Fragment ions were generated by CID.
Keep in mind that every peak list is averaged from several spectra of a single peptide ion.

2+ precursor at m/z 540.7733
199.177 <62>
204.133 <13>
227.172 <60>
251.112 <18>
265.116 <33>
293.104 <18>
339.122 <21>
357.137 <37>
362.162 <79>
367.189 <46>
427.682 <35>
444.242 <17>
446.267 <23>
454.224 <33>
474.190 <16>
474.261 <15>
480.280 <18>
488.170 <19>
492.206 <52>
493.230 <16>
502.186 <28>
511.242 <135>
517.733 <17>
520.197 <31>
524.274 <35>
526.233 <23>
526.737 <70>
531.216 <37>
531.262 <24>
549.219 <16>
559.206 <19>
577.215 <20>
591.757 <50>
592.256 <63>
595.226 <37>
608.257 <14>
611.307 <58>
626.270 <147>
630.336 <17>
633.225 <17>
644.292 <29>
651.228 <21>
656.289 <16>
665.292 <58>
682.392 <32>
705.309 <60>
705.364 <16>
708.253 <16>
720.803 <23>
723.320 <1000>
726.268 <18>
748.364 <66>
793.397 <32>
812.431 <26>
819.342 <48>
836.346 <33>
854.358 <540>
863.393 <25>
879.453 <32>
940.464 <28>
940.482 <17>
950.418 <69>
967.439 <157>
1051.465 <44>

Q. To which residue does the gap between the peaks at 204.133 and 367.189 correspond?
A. Taking the difference yields 163.056, in agreement with tyrosine (Y), residue mass 163.063.

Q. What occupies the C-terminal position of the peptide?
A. That is lysine (K).

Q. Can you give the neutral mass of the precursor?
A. 1079.532 Da, i.e. (m/z − 1.00728) × 2.

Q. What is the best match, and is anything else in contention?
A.
1. ILMPDGSYGK 0.99

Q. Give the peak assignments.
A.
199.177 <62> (a2)
204.133 <13> (y2)
227.172 <60> (b2)
251.112 <18> (n/a)
265.116 <33> (n/a)
293.104 <18> (n/a)
339.122 <21> (n/a)
357.137 <37> (int PDGS)
362.162 <79> (y7++)
367.189 <46> (y3)
427.682 <35> (y8++)
444.242 <17> (n/a)
446.267 <23> (n/a)
454.224 <33> (y4)
474.190 <16> (n/a)
474.261 <15> (n/a)
480.280 <18> (n/a)
488.170 <19> (n/a)
492.206 <52> (n/a)
493.230 <16> (y5-H2O)
502.186 <28> (n/a)
511.242 <135> (y5)
517.733 <17> (n/a)
520.197 <31> (int PDGSY)
524.274 <35> (n/a)
526.233 <23> (n/a)
526.737 <70> (n/a)
531.216 <37> (n/a)
531.262 <24> (n/a)
549.219 <16> (n/a)
559.206 <19> (n/a)
577.215 <20> (int PDGSYG)
591.757 <50> (n/a)
592.256 <63> (n/a)
595.226 <37> (n/a)
608.257 <14> (y6-H2O)
611.307 <58> (n/a)
626.270 <147> (y6)
630.336 <17> (n/a)
633.225 <17> (n/a)
644.292 <29> (n/a)
651.228 <21> (n/a)
656.289 <16> (n/a)
665.292 <58> (n/a)
682.392 <32> (n/a)
705.309 <60> (y7-H2O)
705.364 <16> (n/a)
708.253 <16> (n/a)
720.803 <23> (n/a)
723.320 <1000> (y7)
726.268 <18> (n/a)
748.364 <66> (n/a)
793.397 <32> (n/a)
812.431 <26> (n/a)
819.342 <48> (n/a)
836.346 <33> (y8-H2O)
854.358 <540> (y8)
863.393 <25> (n/a)
879.453 <32> (n/a)
940.464 <28> (n/a)
940.482 <17> (n/a)
950.418 <69> (y9-NH3)
967.439 <157> (y9)
1051.465 <44> (n/a)

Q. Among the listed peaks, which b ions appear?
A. b2.

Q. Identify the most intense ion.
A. The peak at m/z 723.320 is assigned to y7, which represents the last 7 residues (PDGSYGK), charge 1+.